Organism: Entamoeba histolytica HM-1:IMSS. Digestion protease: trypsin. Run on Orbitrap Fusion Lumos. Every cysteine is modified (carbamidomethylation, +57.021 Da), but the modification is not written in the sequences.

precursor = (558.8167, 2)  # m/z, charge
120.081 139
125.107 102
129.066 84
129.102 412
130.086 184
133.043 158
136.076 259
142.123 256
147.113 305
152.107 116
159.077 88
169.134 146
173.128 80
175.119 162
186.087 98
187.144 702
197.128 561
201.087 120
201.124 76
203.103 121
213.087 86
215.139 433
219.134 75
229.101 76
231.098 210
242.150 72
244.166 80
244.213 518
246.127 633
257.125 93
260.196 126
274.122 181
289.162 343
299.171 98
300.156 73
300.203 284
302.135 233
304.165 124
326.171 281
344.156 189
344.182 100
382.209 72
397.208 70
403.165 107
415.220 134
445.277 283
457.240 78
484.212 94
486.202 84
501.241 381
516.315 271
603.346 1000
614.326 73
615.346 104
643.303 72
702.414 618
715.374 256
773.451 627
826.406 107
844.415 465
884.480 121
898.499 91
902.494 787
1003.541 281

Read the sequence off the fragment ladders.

Precursor neutral mass is 1115.619 Da (m/z 558.8167, charge state 2+).

y ions in order from the C-terminus, measured from water plus a proton (19.018):
y1 147.113: +128.095 = K
y2 260.196: +113.083 = L/I
y4 445.277: +185.081 = possibly A + N, or G + Q (order not shown)
y5 516.315: +71.038 = A
y6 603.346: +87.031 = S
y7 702.414: +99.068 = V
y8 773.451: +71.037 = A
y9 902.494: +129.043 = E
y10 1003.541: +101.047 = T
Intact peptide (MH+) less the final y ion: 113.09 = L/I

b ions read from the N-terminal end; the starting point is a proton (1.007):
b2 215.139: +214.132 = possibly L/I + T (order not shown)
b3 344.182: +129.043 = E
b4 415.220: +71.038 = A

From these steps alone: LTEAVSA[185.081]LK. Mass does not tell L from I, so L stands for either.

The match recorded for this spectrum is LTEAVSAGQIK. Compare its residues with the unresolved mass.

185.081 Da is GQ, whose residues add up to 185.080.
The whole peptide comes to 1115.619 Da, against 1115.619 measured.

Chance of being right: 0.99
Fragment assignments: y(1) (147.11); y(2) (260.20); y(4) (445.28); y(5) (516.32); y(6) (603.35); y(7) (702.41); y(8) (773.45); y(9) (902.49); y(10) (1003.54); b(2) (215.14); b(3) (344.18); b(4) (415.22); y(1)-H2O (129.10); y(1)-NH3 (130.09); y(9)-H2O (884.48); b(2)-H2O (197.13); b(3)-H2O (326.17); b(4)-H2O (397.21); a(2) (187.14); int AG (129.07); int SA (159.08); int GQ (186.09); int EA (201.09); int TE-CO (203.10); int TE-H2O (213.09); int TE (231.10); int QI (242.15); int AGQ (257.13); int GQI (299.17); int EAV (300.16); int TEA (302.14); int SAGQ (344.16)